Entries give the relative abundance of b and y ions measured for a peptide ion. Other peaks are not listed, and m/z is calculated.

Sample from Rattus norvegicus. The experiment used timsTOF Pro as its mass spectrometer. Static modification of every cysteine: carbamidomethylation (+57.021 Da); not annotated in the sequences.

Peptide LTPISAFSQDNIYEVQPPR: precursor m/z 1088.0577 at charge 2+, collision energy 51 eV
{369.224, 329} y3 | {497.283, 599} y4 | {512.308, 635} b5 | {596.352, 694} y5 | {725.394, 658} y6
{730.413, 106} b7 | {888.457, 411} y7 | {1115.584, 999} y9 | {1230.611, 247} y10 | {1579.764, 118} b14
{1663.807, 106} y14 | {1678.832, 400} b15

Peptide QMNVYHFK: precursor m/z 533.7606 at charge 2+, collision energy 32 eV
{294.181, 587} y2 | {431.240, 737} y3 | {594.303, 624} y4 | {693.372, 999} y5 | {773.340, 549} b6
{807.415, 762} y6 | {938.455, 637} y7

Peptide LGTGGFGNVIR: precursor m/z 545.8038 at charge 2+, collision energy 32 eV
{533.272, 236} b6 | {558.336, 662} y5 | {590.293, 876} b7 | {704.336, 573} b8 | {705.404, 674} y6
{762.426, 719} y7 | {819.447, 999} y8 | {920.495, 404} y9 | {977.516, 561} y10

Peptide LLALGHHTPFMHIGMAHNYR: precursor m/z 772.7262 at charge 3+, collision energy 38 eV
{298.213, 466} b3 | {330.664, 811} y5++ | {452.225, 272} y3 | {544.306, 497} b10++ | {549.767, 388} y9++
{589.284, 321} y4 | {605.377, 127} b6 | {609.826, 460} b11++ | {615.287, 412} y10++ | {660.321, 279} y5
{678.356, 309} b12++ | {734.898, 612} b13++ | {737.348, 145} y12++ | {742.436, 442} b7 | {787.871, 236} y13++
{791.362, 533} y6 | {828.929, 557} b15++ | {843.484, 139} b8 | {848.383, 999} y7 | {856.401, 612} y14++
{864.447, 430} b16++ | {953.441, 266} y16++ | {961.467, 581} y8 | {1009.983, 151} y17++ | {1045.502, 448} y18++
{1087.605, 133} b10 | {1218.645, 291} b11

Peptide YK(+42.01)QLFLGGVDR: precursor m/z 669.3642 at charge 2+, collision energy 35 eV
{290.146, 210} y2 | {334.176, 902} b2 | {389.214, 107} y3 | {446.236, 324} y4 | {462.235, 575} b3
{503.257, 999} y5 | {575.319, 222} b4 | {616.341, 603} y6 | {722.387, 181} b5 | {763.410, 958} y7
{835.471, 51} b6 | {876.494, 716} y8 | {892.493, 125} b7 | {949.514, 87} b8 | {1004.552, 743} y9
{1048.583, 105} b9 | {1163.609, 69} b10 | {1174.658, 171} y10